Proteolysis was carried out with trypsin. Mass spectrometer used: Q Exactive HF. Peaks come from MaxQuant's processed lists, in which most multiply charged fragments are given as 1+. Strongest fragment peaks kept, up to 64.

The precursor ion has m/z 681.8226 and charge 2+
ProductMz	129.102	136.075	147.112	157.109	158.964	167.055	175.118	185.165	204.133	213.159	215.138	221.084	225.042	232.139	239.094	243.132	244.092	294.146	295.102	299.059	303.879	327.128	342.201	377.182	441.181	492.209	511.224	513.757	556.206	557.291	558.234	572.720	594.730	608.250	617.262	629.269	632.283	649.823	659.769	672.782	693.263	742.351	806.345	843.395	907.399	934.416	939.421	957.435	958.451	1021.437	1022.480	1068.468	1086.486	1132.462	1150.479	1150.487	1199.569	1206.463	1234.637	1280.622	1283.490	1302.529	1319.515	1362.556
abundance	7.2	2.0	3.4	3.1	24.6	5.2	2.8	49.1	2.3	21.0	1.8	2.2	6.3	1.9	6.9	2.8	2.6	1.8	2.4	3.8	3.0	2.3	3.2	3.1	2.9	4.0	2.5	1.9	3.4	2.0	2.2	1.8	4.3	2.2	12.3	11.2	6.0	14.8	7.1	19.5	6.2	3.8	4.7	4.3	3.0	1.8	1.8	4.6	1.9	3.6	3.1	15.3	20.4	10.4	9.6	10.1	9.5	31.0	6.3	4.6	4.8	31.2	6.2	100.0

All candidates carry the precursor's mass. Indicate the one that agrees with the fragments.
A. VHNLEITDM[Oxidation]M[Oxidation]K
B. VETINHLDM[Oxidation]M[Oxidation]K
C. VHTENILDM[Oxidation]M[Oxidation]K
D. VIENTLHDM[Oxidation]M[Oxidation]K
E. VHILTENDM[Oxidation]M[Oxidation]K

VIENTLHDM[Oxidation]M[Oxidation]K, labeled D. The counts of b and y ions that match are 5 for A, 7 for B, 5 for C, 14 for D and 5 for E.

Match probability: 99%
Peak annotations: 185.165 (a2+), 213.159 (b2+), 1086.486 (y9-CH4SO+), 649.823 (p-CH4SO++), 629.269 (y5-CH4SO+), 1132.462 (y9-H2O+), 1150.487 (y9+), 1199.569 (y10-CH4SO+), 129.102 (y1-H2O+), 693.263 (y5+), 632.283 (y10++), 806.345 (y6+), 957.435 (y8-CH4SO+), 843.395 (y7-CH4SO+), 492.209 (y4-CH4SO+), 742.351 (y6-CH4SO+), 1021.437 (y8+), 556.206 (y4+), 147.112 (y1+), 342.201 (b3+), 377.182 (y3-CH4SO+), 907.399 (y7+), 441.181 (y3+), 511.224 (y8++), 557.291 (b5+), 294.146 (y2+)